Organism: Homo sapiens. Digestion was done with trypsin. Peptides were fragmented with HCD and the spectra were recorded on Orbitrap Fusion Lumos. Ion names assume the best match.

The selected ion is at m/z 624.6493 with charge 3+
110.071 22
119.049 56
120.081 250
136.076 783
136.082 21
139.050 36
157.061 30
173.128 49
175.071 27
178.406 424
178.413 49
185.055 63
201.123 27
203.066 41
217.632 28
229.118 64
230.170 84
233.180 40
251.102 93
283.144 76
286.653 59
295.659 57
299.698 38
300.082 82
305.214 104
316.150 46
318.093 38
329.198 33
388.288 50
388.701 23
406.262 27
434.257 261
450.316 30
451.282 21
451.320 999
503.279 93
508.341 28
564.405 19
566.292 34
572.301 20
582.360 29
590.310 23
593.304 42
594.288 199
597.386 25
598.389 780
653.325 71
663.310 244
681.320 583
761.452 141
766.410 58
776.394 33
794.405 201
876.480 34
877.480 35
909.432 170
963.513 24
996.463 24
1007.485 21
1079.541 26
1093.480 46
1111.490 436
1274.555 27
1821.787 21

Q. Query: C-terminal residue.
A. Lysine, K.

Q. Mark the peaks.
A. y(1) 451.320, y(2) 598.389, y(2)^2 299.698, y(3) 761.452, y(4) 876.480, y(5) 963.513, b(1) 434.257, b(2) 594.288, b(3) 681.320, b(4) 794.405, b(5) 909.432, b(6) 996.463, b(7) 1111.490, b(8) 1274.555, b(3)-H2O 663.310, b(4)-H2O 776.394, b(7)-H2O 1093.480, a(1) 406.262, a(2) 566.292, a(3) 653.325, a(4) 766.410, int SL-CO 173.128, int DS-CO 175.071, int DS-H2O 185.055, int SL 201.123, int DS 203.066, int LD 229.118, int DSD-H2O 300.082, int SLD 316.150, int DSD 318.093, Imm-F 120.081, Imm-Y 136.076, intact tag 305.214, y(4) isotope 877.480

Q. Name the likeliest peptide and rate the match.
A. [TMTpro]-EC[Carbamidomethyl]SLDSDYFK[TMTpro] (confident)

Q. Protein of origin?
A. Ubiquitin conjugation factor E4 B (UBE4B, O95155), residues 533 to 542.

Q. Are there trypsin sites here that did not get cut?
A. Zero missed sites.

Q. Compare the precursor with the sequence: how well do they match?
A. The mass error is -0.4 ppm, as the calculated m/z is 624.6495.

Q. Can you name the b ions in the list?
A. b1, b2, b3, b4, b5, b6, b7 and b8.